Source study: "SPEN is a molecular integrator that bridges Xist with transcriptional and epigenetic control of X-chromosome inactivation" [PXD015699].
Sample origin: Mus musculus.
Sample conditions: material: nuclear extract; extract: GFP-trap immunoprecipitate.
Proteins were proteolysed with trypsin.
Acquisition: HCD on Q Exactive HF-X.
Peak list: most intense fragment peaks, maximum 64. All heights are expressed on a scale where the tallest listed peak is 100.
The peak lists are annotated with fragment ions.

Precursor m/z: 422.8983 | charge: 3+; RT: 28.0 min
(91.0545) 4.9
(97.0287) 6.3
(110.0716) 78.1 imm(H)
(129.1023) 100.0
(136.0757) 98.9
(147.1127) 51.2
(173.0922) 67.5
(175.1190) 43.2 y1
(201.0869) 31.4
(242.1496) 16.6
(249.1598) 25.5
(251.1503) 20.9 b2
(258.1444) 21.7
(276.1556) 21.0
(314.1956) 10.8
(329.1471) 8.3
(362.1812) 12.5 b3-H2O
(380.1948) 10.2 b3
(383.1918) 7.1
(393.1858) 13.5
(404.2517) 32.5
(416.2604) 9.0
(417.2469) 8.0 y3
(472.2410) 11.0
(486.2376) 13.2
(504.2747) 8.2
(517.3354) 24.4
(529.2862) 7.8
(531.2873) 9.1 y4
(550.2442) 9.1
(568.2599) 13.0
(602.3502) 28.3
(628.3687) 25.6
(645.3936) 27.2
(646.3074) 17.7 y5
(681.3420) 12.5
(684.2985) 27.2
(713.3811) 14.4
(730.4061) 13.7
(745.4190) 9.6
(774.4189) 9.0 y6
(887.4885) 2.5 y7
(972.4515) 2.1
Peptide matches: {"HLELKDNELR": "99%"}
Elemental formula: C54H91N17O18
Explained intensity: 21%
Cleavages seen: 7 of 9
Protein: Structural maintenance of chromosomes protein 5 (Smc5, Q8CG46)
Protein positions: 682-691
Protein's organism: Mus musculus
Measured neutral mass: 1265.673 Da